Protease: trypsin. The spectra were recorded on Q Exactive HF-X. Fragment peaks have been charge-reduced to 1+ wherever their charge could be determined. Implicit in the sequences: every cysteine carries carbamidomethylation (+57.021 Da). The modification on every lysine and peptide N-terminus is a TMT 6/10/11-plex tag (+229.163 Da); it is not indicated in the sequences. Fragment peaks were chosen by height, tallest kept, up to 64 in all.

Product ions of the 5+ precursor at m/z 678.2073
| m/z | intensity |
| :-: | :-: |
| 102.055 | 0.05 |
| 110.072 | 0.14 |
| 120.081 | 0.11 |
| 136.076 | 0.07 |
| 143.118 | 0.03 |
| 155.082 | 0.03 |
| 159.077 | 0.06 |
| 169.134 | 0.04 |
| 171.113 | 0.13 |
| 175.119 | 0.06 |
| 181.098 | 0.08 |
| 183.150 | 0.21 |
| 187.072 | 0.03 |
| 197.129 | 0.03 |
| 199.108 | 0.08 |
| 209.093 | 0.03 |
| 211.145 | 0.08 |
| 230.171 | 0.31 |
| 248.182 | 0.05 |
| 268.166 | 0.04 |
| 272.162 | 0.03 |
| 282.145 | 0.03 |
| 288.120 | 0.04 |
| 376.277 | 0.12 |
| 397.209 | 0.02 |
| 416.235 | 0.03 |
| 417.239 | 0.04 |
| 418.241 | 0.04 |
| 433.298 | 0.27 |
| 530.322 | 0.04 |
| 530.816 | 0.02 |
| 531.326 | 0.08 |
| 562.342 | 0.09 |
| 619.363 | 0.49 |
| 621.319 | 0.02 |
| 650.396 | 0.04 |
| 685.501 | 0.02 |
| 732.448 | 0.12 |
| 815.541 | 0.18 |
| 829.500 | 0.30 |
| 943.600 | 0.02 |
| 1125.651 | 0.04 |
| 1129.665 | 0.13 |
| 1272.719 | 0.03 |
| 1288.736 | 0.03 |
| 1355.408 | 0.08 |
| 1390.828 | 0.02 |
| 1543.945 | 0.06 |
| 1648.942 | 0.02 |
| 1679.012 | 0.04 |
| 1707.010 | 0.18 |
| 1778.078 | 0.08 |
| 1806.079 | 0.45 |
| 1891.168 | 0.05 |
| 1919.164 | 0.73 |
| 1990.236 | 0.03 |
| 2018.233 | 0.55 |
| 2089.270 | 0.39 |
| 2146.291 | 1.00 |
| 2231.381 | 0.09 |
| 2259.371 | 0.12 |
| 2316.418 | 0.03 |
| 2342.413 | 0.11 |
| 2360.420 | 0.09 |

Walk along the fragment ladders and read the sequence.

With m/z 678.2073 and charge 5+, the precursor has a neutral mass of 3386.000 Da.

We read the y series from the C-terminus, starting from water plus a proton (19.018):
y1 376.277: +357.259 = K(+229.16)
y2 433.298: +57.021 = G
y3 562.342: +129.044 = E
y4 619.363: +57.021 = G
y5 732.448: +113.085 = L/I
y6 829.500: +97.052 = P
MH+ minus the last y ion: 2557.51 = a stretch of undetermined residues

Here is the b series, read from the N-terminus and starting from a proton (1.007):
b 815.541: +814.534 = a stretch of undetermined residues
b 943.600: +128.059 = Q
b 1129.665: +186.065 = possibly W, or A + D, or E + G (order not shown)
b 1543.945: +414.280 = possibly G + K(+229.16) (order not shown)
b 1707.010: +163.065 = Y
b 1806.079: +99.069 = V
b 1919.164: +113.085 = L/I
b 2018.233: +99.069 = V
b 2089.270: +71.037 = A
b 2146.291: +57.021 = G
b 2259.371: +113.080 = L/I
b 2360.420: +101.049 = T

Given the precursor mass, the b ion at 2360.420 and the y ion at 829.500 break bonds that are 198.09 apart: possibly P + T (order not shown)

Partial sequence: <gap 814.534>Q<gap 186.065><gap 414.280>YVLVAGLT<gap 198.09>PLGEGK. Each L may be isoleucine.

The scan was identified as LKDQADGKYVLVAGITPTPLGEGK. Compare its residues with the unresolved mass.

[TMT6plex]-LK[TMT6plex]D accounts for the 814.534 gap (calc. 814.532).
AD accounts for the 186.065 gap (calc. 186.064).
GK[TMT6plex] accounts for the 414.280 gap (calc. 414.279).
PT accounts for the 198.09 gap (calc. 198.100).
Its calculated mass is 3386.000 Da, and the precursor gives 3386.000.

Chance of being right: 99%
Marked peaks: imm(E) at 102.06, imm(Y) at 136.08, int(VA-CO) at 143.12, int(AD-CO) at 159.08, int(VA) at 171.11, int(TP-H2O) at 181.10, int(PL-CO) at 183.15, int(AD) at 187.07, int(TP) at 199.11, int(PL) at 211.15, cleaved tag at 230.17, int(PLG) at 268.17, int(GIT) at 272.16, y1 at 376.28, int(TPTP) at 397.21, y2 at 433.30, y3 at 562.34, y4 at 619.36, y5 at 732.45, b3 at 815.54, y6 at 829.50, b4 at 943.60, b6 at 1129.67, b8 at 1543.95, a9 at 1679.01, b9 at 1707.01, a10 at 1778.08, b10 at 1806.08, a11 at 1891.17, b11 at 1919.16, a12 at 1990.24, b12 at 2018.23, b13 at 2089.27, b14 at 2146.29, a15 at 2231.38, b15 at 2259.37, b16-H2O at 2342.41, b16 at 2360.42